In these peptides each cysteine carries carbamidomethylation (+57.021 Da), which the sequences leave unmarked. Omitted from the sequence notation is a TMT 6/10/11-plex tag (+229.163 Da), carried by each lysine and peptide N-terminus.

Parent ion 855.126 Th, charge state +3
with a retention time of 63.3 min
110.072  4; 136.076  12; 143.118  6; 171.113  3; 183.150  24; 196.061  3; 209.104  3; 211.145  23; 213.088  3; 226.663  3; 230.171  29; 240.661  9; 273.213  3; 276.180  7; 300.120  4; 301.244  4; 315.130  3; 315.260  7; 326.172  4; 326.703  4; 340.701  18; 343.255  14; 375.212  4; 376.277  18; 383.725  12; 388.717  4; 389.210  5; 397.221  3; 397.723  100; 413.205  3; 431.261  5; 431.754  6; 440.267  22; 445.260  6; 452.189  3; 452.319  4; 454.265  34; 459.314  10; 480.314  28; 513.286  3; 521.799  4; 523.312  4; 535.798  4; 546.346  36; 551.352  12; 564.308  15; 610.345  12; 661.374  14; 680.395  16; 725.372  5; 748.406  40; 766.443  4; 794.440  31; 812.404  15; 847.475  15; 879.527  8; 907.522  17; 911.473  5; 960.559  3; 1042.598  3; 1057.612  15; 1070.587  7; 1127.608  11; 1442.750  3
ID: IHAENLYGISDPLVSDSM[Oxidation]K
Confidence in the match: 0.99
Elemental formula: C107[13C]8H185N25[15N]2O36S | Calculated monoisotopic mass: 2562.3405 Da | Matched intensity: 90% | Residues the ladder does not order: I9-D11, P12-L13
Fragment assignments:
- 376.277: y1+ +K
- 523.312: y2+ +M[Oxidation]
- 610.345: y3+ +S
- 725.372: y4+ +D
- 812.404: y5+ +S
- 911.473: y6+ +V
- 343.255: b1+ +I
- 480.314: b2+ +H
- 240.661: b2++
- 551.352: b3+ +A
- 276.180: b3++
- 680.395: b4+ +E
- 340.701: b4++
- 794.440: b5+ +N
- 397.723: b5++
- 907.522: b6+ +L
- 454.265: b6++
- 1070.587: b7+ +Y
- 535.798: b7++
- 1127.608: b8+ +G
- 564.308: b8++
- 1442.750: b11+ +ISD
- 459.314: y2-CH4SO+
- 546.346: y3-CH4SO+
- 661.374: y4-CH4SO+
- 748.406: y5-CH4SO+
- 847.475: y6-CH4SO+
- 960.559: y7-CH4SO+
- 1057.612: y8-CH4SO+
- 388.717: b5-H2O++
- 389.210: b5-NH3++
- 445.260: b6-H2O++
- 315.260: a1+
- 452.319: a2+
- 766.443: a5+
- 879.527: a6+
- 1042.598: a7+
- 143.118: internal-GI-CO
- 171.113: internal-GI
- 183.150: internal-PL-CO
- 209.104: internal-HA
- 211.145: internal-PL
- 213.088: internal-DP
- 300.120: internal-SDP
- 315.130: internal-AEN
- 326.172: internal-DPL
- 413.205: internal-ISDP
- 452.189: internal-HAEN
- 110.072: imm H
- 136.076: imm Y
- 230.171: whole tag

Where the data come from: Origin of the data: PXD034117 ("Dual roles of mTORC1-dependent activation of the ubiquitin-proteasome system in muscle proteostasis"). The biological material was derived from Mus musculus. Recorded for this sample: material: skeletal muscle. Enzyme: trypsin. Instrument used: Q Exactive HF.